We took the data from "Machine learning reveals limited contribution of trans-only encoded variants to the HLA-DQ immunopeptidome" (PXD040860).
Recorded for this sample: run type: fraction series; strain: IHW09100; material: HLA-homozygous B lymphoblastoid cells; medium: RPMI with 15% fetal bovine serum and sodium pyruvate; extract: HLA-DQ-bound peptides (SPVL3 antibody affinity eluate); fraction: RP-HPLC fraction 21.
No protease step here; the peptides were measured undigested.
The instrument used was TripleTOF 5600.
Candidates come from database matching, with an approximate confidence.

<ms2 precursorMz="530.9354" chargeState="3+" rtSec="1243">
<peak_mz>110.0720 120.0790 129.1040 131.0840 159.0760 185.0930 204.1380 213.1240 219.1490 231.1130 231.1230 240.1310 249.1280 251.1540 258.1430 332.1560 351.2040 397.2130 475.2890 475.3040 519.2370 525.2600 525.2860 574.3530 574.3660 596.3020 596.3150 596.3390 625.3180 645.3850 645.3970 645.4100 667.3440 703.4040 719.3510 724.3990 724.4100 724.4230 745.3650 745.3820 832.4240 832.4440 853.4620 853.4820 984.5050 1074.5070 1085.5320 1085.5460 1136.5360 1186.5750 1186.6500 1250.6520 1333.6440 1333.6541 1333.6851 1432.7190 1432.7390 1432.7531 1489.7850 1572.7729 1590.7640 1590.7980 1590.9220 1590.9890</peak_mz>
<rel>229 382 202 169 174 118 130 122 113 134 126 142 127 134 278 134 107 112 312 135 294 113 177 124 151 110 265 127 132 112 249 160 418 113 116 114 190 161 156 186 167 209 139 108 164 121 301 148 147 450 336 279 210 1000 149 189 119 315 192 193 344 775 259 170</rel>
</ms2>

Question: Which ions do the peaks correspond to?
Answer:
| m/z | ion |
|---|---|
| 397.2130 | y3+ |
| 525.2860 | y5+ |
| 596.3150 | y6+ |
| 724.4100 | y7+ |
| 853.4620 | y8+ |
| 984.5050 | y9+ |
| 1085.5460 | y10+ |
| 1186.5750 | y11+ |
| 1333.6541 | y12+ |
| 667.3440 | y12++ |
| 1432.7190 | y13+ |
| 1489.7850 | y14+ |
| 745.3820 | y14++ |
| 159.0760 | b2+ |
| 258.1430 | b3+ |
| 240.1310 | b3-H2O+ |
| 131.0840 | a2+ |
| 525.2600 | parent-NH3+++ |
| 1590.7980 | parent+ |
| 110.0720 | imm. H |
| 120.0790 | imm. F |

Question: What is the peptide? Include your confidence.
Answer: TGVFTTMEKAGAHLQ - 99%

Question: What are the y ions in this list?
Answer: y3, y5, y6, y7, y8, y9, y10, y11, y12, y13 and y14.

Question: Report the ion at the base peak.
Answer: The ion at m/z 1333.6541 is y12+, corresponding to the last 12 residues (FTTMEKAGAHLQ), charge 1+.

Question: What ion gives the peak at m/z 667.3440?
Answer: The signal at m/z 667.3440 corresponds to y12++, namely the last 12 residues (FTTMEKAGAHLQ), charge 2+.

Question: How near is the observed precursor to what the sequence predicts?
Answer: The calculated m/z equals 530.9363; accordingly, the error equals -1.8 ppm.